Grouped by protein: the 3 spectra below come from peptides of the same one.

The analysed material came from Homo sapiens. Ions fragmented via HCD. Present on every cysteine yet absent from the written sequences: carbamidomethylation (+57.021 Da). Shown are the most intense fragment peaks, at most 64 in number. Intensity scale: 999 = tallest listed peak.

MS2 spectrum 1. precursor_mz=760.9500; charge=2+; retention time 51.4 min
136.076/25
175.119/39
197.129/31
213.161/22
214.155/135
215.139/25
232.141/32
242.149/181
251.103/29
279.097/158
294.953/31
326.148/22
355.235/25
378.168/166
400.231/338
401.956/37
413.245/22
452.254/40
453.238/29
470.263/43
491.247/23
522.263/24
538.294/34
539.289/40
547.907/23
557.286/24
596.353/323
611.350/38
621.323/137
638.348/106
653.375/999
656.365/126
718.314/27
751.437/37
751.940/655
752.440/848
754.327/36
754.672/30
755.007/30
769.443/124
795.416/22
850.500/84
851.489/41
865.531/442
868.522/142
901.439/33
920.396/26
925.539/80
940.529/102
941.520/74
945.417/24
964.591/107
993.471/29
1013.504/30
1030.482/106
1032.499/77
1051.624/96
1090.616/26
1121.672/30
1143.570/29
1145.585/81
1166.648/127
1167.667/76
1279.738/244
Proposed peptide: QILDSVLVGPVPAGR (0.90)
Peak annotations:
653.375 → y7
752.440 → y8
751.940 → prec-18(2+)
865.531 → y9
400.231 → y4
596.353 → y6
1279.738 → y13
242.149 → b2
868.522 → b8
214.155 → a2
1166.648 → y12
656.365 → b6
769.443 → b7
964.591 → y10
638.348 → b6-18
1051.624 → y11
850.500 → b8-18
925.539 → b9
470.263 → b4
851.489 → b8-17
452.254 → b4-18
539.289 → b5-18
175.119 → y1
751.437 → b7-18
232.141 → y2
197.129 → internal PV
1121.672 → b11
453.238 → b4-17
355.235 → b3
557.286 → b5
213.161 → internal VL

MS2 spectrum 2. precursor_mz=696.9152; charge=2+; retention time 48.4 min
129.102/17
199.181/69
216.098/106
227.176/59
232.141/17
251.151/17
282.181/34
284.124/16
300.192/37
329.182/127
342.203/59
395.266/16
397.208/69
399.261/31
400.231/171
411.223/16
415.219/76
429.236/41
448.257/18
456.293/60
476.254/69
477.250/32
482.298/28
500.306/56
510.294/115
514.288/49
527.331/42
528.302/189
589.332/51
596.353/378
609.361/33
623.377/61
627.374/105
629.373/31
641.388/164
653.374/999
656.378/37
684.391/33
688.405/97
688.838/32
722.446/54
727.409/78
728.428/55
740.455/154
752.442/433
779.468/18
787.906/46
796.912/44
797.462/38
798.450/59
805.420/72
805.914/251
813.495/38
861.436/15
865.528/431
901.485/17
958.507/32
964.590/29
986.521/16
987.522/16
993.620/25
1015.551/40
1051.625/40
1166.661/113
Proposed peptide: ILDSVLVGPVPAGR (0.99)
Peak annotations:
653.374 → y7
752.442 → y8
865.528 → y9
596.353 → y6
528.302 → b5
400.231 → y4
641.388 → b6
740.455 → b7
510.294 → b5-18
1166.661 → y12
688.405 → prec-17(2+)
415.219 → internal LDSV
199.181 → a2
623.377 → b6-18
227.176 → b2
342.203 → b3
500.306 → a5
722.446 → b7-18
429.236 → b4
1051.625 → y11
300.192 → internal SVL
282.181 → internal SVL-18
399.261 → internal SVLV
964.590 → y10
779.468 → b8-18
232.141 → y2
411.223 → b4-18
Probable second peptide in the scan: SQLFPPTEAQSTAAEAPLAR, 3+, precursor 695.69. Ions: b2 216.098, b3 329.182, y4 456.293, b4 476.254, y5 527.331, y6 656.378, y7 727.409, y8 798.450, y10 986.521

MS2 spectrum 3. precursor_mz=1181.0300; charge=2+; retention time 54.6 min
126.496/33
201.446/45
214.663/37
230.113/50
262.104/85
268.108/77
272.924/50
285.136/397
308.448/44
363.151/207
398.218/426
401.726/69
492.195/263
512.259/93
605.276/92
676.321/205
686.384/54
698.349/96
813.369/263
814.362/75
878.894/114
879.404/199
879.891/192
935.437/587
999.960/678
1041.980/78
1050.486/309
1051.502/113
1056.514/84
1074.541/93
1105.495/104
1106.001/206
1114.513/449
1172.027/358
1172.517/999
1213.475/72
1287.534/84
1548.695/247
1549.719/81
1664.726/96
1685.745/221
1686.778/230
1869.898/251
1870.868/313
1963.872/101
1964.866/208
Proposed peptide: FHINWDNNMDRLEAIETQD (0.99)
Peak annotations:
999.960 → b16(2+)
935.437 → b15(2+)
1114.513 → b18(2+)
398.218 → b3
285.136 → b2
1172.027 → prec-18(2+)
1050.486 → b17(2+)
813.369 → b6
492.195 → y4
1869.898 → b15
1548.695 → y13
1685.745 → b13
1964.866 → y16 13C
363.151 → y3
1106.001 → b18-17(2+)
676.321 → y6
879.404 → b14(2+) 13C
878.894 → b14(2+)
1105.495 → b18-18(2+)
1963.872 → y16
698.349 → b5
1074.541 → y9
512.259 → b4
605.276 → y5
262.104 → y2
1056.514 → y9-18
1287.534 → b10
1041.980 → b17-17(2+)
230.113 → internal TQ

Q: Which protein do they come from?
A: Histone chaperone ASF1B (ASF1B, Q9NVP2).

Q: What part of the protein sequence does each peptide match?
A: QILDSVLVGPVPAGR (55-69), ILDSVLVGPVPAGR (56-69), FHINWDNNMDRLEAIETQD (149-167).

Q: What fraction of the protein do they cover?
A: Coverage = 34/202 residues = 17%.